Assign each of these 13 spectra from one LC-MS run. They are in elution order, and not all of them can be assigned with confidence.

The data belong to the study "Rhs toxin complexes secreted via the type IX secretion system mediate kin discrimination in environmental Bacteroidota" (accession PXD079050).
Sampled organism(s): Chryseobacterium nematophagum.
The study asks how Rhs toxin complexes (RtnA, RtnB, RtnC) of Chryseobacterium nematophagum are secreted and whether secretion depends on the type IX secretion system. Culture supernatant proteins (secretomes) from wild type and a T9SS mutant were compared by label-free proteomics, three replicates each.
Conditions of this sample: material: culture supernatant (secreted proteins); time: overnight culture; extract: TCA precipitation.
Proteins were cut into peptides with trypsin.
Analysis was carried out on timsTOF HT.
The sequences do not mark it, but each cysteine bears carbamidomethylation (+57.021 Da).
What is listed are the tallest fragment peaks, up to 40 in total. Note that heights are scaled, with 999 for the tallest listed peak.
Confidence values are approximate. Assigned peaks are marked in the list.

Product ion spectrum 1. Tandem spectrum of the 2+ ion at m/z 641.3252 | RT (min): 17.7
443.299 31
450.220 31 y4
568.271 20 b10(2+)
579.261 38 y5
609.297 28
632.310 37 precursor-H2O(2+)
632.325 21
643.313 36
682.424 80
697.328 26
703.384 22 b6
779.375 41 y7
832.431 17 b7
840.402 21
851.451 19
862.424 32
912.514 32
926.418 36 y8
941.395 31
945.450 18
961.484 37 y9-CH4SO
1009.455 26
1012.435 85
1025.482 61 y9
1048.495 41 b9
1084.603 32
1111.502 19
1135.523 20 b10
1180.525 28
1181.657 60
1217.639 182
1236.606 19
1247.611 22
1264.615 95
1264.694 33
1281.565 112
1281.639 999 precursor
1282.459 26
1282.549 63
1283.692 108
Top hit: KQVM(+15.99)SIETDSK
Estimated confidence: 0.90
Calculated monoisotopic mass: 1280.6282 Da | Explained intensity: 52% | Taxon: Chryseobacterium nematophagum

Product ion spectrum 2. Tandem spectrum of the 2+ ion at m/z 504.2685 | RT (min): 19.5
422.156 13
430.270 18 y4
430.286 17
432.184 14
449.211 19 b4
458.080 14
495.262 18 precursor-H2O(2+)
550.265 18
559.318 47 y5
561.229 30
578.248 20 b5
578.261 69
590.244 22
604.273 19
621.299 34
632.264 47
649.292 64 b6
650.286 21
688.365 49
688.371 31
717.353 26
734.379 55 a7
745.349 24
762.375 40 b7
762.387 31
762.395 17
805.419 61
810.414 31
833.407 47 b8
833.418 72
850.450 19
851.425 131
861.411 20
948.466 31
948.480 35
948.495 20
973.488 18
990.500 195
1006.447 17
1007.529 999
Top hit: GYEVEAIAR
Estimated confidence: 0.90
Calculated monoisotopic mass: 1006.5084 Da | Explained intensity: 13%

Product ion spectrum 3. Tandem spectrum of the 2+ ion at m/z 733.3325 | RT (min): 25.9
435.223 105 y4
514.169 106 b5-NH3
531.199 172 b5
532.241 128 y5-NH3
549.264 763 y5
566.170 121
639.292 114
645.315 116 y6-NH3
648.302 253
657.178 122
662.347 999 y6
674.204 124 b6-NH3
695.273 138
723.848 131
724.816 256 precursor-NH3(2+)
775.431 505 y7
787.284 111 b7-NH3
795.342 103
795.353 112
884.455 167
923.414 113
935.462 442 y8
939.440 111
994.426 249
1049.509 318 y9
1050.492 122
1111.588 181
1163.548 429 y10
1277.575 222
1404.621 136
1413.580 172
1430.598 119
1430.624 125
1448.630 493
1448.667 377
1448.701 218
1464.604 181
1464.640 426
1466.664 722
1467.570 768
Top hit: GNMNNCILNNSSK
Estimated confidence: 0.99
Calculated monoisotopic mass: 1464.6449 Da | Explained intensity: 43%

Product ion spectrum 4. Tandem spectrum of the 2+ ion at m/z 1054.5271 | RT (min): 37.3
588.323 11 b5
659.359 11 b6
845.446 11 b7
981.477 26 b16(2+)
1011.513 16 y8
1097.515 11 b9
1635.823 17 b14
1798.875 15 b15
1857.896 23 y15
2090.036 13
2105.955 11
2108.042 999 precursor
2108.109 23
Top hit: HLSHLAWHDPLQEAYYK
Estimated confidence: 0.90
Calculated monoisotopic mass: 2107.0276 Da | Explained intensity: 96%

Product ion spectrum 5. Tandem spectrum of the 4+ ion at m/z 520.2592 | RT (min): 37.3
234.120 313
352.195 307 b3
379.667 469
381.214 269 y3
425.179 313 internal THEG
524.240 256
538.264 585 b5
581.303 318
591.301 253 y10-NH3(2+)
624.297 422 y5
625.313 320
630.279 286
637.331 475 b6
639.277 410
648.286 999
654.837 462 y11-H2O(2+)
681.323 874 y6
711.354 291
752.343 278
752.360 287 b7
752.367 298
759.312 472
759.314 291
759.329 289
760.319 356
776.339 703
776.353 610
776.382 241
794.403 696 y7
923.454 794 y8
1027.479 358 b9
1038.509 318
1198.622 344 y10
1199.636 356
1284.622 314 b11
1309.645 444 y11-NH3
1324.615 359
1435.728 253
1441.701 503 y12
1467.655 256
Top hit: LTHEGVDQFKELGENFSK
Estimated confidence: 0.99
Calculated monoisotopic mass: 2077.0116 Da | Explained intensity: 47% | Taxon: Chryseobacterium nematophagum

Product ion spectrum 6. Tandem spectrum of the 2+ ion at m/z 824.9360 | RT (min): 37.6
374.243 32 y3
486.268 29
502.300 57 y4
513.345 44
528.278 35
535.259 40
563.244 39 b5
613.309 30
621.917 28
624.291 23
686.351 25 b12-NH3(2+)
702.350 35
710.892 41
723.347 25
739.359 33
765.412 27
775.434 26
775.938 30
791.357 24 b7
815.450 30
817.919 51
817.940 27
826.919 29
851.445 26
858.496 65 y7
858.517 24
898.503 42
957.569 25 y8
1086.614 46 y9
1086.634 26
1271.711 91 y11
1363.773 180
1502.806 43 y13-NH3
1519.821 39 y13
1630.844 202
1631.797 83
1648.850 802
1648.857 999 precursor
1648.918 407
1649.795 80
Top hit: ETFNAEVLKDQLNK
Estimated confidence: 0.90
Calculated monoisotopic mass: 1647.8468 Da | Explained intensity: 38%

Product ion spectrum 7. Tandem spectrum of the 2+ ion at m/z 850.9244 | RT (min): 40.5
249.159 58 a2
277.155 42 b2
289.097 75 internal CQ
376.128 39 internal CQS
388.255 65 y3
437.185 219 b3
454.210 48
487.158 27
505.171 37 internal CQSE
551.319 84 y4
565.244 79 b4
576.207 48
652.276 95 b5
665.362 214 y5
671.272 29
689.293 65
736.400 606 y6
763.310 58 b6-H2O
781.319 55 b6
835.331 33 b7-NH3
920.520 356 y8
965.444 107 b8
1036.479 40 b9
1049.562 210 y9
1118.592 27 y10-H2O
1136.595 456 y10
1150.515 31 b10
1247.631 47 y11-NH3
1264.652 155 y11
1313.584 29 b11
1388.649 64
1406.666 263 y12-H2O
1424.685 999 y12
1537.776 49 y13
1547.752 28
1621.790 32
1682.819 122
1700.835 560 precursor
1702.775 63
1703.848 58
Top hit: YICQSEAIANYLQK
Estimated confidence: 0.99
Calculated monoisotopic mass: 1699.8240 Da | Explained intensity: 90% | Taxon: Chryseobacterium nematophagum

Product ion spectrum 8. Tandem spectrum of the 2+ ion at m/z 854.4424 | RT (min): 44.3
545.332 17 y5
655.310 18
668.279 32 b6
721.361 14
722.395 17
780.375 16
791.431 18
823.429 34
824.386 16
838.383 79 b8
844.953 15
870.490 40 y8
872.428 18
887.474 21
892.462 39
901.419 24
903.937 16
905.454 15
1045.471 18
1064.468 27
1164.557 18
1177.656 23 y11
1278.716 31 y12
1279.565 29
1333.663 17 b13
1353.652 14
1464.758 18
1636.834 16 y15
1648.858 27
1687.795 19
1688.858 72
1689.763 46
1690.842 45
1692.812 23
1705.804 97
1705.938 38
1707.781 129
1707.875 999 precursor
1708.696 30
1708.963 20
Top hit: AGWDTHGLPVELGVEK
Estimated confidence: 0.90
Calculated monoisotopic mass: 1706.8628 Da | Explained intensity: 57% | Taxon: Chryseobacterium nematophagum

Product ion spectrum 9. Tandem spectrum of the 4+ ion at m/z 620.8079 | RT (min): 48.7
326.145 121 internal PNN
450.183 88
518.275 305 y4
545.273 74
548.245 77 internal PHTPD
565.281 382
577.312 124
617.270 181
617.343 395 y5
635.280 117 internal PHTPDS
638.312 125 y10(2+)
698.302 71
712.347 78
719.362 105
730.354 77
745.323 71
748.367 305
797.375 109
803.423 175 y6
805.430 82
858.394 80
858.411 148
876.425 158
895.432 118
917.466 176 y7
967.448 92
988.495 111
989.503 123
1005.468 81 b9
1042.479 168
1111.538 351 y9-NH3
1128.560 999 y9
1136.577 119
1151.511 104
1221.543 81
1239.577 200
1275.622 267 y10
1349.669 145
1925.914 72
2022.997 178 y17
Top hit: DTLQPHTPDSIFPNNWVSFHK
Estimated confidence: 0.90
Calculated monoisotopic mass: 2479.1921 Da | Explained intensity: 49%

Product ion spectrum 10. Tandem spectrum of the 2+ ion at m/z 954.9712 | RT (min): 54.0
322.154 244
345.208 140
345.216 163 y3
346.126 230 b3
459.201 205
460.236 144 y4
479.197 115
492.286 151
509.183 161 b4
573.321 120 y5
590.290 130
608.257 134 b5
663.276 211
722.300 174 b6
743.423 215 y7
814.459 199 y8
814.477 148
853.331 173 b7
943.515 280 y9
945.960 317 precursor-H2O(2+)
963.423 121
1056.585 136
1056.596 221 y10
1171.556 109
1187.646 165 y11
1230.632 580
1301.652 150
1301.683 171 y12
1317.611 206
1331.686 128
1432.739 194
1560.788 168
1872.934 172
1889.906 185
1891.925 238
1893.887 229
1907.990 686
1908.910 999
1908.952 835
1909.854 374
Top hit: TDEYVNMLEAGIIDPTK
Estimated confidence: 0.99
Calculated monoisotopic mass: 1907.9186 Da | Explained intensity: 29% | Taxon: Chryseobacterium nematophagum
Likely co-fragmented peptide: WYQTTPDNLEAVMTLK/2 at m/z 955.47, with y4 492.286, y12 1331.686, y13 1432.739, y14 1560.788

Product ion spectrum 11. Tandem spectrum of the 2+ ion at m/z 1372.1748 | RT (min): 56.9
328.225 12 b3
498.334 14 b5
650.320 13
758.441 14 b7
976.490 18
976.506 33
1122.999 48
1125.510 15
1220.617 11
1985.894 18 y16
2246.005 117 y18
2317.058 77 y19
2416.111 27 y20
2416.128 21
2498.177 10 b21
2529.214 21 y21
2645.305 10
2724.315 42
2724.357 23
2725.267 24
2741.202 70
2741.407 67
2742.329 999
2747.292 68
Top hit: TLIVAPYTTHCYSPFPTQCLM(+15.99)VK
Estimated confidence: 0.65
Not ruled out: TLIVAPYTTH(+15.99)CYSPFPTQCLMVK [0.25]

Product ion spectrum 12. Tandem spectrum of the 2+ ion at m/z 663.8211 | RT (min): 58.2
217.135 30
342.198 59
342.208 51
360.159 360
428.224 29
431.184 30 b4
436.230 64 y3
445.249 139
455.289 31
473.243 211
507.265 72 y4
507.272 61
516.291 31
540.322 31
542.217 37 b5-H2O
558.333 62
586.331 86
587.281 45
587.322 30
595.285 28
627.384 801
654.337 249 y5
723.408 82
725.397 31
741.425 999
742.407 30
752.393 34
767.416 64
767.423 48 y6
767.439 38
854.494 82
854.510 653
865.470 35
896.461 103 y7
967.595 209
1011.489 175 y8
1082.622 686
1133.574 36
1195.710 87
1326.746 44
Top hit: DSIDELFANFR
Estimated confidence: 0.90
Calculated monoisotopic mass: 1325.6252 Da | Explained intensity: 13% | Taxon: Chryseobacterium nematophagum
Likely co-fragmented peptide: MIDLLNPEILR/2 at m/z 663.88, with b3 360.159, b4 473.243, y5 627.384, y6 741.425, y7 854.510, y8 967.595, y9 1082.622, y10 1195.710

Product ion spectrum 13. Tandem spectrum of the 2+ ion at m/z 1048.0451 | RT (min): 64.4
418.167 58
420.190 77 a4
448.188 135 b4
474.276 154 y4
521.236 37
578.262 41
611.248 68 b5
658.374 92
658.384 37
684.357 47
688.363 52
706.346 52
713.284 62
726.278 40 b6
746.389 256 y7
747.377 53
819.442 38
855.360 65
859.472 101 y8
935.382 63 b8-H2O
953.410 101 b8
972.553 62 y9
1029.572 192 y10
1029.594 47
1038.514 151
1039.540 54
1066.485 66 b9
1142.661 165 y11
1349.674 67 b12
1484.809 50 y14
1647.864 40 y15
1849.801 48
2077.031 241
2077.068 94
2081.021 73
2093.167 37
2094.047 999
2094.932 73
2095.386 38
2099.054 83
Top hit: M(+15.99)SNVYDNILGLIGNTPMVK
Estimated confidence: 0.90
Calculated monoisotopic mass: 2094.0489 Da | Explained intensity: 39%